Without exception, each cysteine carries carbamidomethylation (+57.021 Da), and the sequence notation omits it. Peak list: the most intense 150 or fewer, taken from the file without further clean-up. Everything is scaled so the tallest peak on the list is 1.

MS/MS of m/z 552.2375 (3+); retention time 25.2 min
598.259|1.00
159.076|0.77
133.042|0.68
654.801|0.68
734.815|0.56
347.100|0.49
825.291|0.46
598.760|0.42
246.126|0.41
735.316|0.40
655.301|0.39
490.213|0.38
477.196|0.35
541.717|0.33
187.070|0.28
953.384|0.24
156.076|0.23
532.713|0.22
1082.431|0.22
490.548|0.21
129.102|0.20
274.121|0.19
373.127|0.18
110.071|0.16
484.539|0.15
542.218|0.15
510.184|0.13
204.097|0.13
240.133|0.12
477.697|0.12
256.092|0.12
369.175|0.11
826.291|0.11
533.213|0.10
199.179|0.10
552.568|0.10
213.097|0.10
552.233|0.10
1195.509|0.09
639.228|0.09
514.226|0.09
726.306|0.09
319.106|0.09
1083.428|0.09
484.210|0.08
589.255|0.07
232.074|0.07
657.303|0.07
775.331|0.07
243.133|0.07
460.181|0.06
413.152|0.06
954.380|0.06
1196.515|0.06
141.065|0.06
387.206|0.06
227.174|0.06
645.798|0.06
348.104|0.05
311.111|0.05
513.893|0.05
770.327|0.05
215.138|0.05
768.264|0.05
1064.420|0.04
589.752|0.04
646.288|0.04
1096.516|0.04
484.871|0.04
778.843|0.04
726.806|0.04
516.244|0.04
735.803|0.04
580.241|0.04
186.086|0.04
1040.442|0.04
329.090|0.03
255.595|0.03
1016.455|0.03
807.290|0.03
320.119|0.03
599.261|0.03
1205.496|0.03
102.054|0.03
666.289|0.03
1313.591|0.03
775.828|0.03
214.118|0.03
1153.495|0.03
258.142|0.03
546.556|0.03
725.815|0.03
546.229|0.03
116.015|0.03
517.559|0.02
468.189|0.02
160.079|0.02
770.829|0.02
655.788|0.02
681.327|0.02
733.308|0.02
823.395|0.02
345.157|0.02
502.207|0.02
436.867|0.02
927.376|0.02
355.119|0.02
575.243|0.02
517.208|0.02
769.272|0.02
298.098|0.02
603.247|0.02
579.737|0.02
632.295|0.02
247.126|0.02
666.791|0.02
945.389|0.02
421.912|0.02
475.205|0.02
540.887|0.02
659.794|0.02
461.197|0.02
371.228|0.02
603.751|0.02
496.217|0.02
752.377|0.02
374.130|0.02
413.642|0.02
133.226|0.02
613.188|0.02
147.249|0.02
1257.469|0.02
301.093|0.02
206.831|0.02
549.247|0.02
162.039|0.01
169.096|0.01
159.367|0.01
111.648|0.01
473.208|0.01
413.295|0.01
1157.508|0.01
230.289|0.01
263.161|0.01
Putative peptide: DACIIEKGEEHCGH
Certainty: 99%
Intensity explained: 85%
Backbone bonds with an ion: 13 of 13
Protein match: Cytochrome c oxidase copper chaperone (COX17, Q14061)
Measured neutral mass: 1653.691 Da
Residues whose order the peaks leave open: none
Assigned peaks: y1 +H at 156.08, y2 +G at 213.10, y3 +C at 373.13, y4 +H at 510.18, y4++ at 255.60, y5 +E at 639.23, y5++ at 320.12, y6 +E at 768.26, y7 +G at 825.29, y7++ at 413.15, y8 +K at 953.38, y8++ at 477.20, y9 +E at 1082.43, y9++ at 541.72, y10 +I at 1195.51, y10++ at 598.26, y11++ +I at 654.80, y11+++ at 436.87, y12++ +C at 734.82, y12+++ at 490.21, y13++ +A at 770.33, y13+++ at 513.89, b2 +DA at 187.07, b3 +C at 347.10, b4 +I at 460.18, y3-H2O at 355.12, y5-H2O++ at 311.11, y8-H2O++ at 468.19, y9-H2O at 1064.42, y9-H2O++ at 532.71, y10-H2O++ at 589.26, y11-H2O++ at 645.80, y11-NH3++ at 646.29, y12-H2O++ at 725.82, y12-NH3++ at 726.31, b3-H2O at 329.09, a2 at 159.08, a3 at 319.11, prec-H2O+++ at 546.23, prec-NH3+++ at 546.56, prec+++ at 552.23, internal II-CO at 199.18, internal IE-CO at 215.14, internal II at 227.17, internal AC at 232.07, internal EK-H2O at 240.13, internal IE at 243.13, internal CI-CO at 246.13, internal EK at 258.14, internal CI at 274.12, internal HC at 298.10, internal ACI at 345.16, internal IEK at 371.23, internal CII at 387.21, internal CIIE at 516.24, immonium E at 102.05, immonium H at 110.07, immonium C(cam) at 133.04, a2 isotope at 160.08, b3 isotope at 348.10, y3 isotope at 374.13, y8++ isotope at 477.70, y12+++ isotope at 490.55, y13+++ isotope at 514.23, y9-H2O++ isotope at 533.21, y9++ isotope at 542.22, prec+++ isotope at 552.57, y10-H2O++ isotope at 589.75, y10++ isotope at 598.76, y10++ 2nd isotope at 599.26, y11++ isotope at 655.30, y12-NH3++ isotope at 726.81, y12++ isotope at 735.32, y6 isotope at 769.27, y13++ isotope at 770.83, y7 isotope at 826.29, y8 isotope at 954.38, y9 isotope at 1083.43, y10 isotope at 1196.52

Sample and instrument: Sample: Homo sapiens. Fragmented using HCD.